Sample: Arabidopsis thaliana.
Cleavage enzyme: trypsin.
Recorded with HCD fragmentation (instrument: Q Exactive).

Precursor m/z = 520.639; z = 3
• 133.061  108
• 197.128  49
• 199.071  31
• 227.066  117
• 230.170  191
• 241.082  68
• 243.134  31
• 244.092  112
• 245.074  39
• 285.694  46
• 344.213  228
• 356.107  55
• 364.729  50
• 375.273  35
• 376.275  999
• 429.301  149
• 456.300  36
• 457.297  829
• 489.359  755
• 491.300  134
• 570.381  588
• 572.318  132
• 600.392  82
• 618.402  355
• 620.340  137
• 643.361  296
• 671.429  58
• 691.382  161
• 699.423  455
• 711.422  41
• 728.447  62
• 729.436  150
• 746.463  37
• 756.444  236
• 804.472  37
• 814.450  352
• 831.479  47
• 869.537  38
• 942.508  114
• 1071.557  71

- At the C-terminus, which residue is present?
  That is lysine (K).

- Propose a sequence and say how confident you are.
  {"[TMT6plex]-NILEDQELK[TMT6plex]": "firm, 99%"}

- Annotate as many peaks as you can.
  [(376.275, "y1"), (457.297, "b2"), (489.359, "y2"), (570.381, "b3"), (699.423, "b4"), (618.402, "y3"), (814.450, "b5"), (344.213, "b1"), (230.170, "intact tag"), (729.436, "y4-NH3"), (429.301, "a2"), (942.508, "b6"), (244.092, "DQ internal"), (600.392, "y3-H2O"), (1071.557, "b7"), (728.447, "y4-H2O"), (671.429, "a4"), (364.729, "y4-H2O^2"), (746.463, "y4"), (243.134, "LE internal")]